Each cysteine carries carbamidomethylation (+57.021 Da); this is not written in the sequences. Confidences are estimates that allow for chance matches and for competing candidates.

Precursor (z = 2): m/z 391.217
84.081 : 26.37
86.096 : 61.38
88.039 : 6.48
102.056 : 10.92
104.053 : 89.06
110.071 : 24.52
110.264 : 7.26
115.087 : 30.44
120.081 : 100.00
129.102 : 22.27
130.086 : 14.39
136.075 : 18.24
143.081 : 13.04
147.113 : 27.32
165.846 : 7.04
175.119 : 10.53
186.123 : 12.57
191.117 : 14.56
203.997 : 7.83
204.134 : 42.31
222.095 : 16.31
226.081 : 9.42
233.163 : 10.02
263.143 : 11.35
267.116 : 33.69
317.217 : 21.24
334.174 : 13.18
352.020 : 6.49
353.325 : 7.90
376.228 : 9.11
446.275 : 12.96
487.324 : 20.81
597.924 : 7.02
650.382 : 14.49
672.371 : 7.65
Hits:
1) MYGLIGK | 99%
Molecular formula: C36H60N8O9S; Calculated monoisotopic mass: 780.4204 Da; Precursor neutral mass: 780.419 Da; Residues whose order the peaks leave open: G3-L4
Peak labels: 104.053 [immonium M], 86.096 [immonium L/I], 204.134 [y2], 267.116 [a2], 147.113 [y1], 84.081 [immonium K-NH3], 129.102 [y1-H2O], 317.217 [y3], 487.324 [y5], 136.075 [immonium Y], 650.382 [y6], 130.086 [y1-NH3], 334.174 [internal YGL], 186.123 [y2-H2O]

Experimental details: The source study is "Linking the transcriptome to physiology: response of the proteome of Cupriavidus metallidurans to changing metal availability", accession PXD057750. The specimen is from Cupriavidus metallidurans CH34. The sample: medium: Tris-buffered mineral salt medium with sodium gluconate. The digesting enzyme was trypsin. Acquisition: HCD on Orbitrap Exploris 480.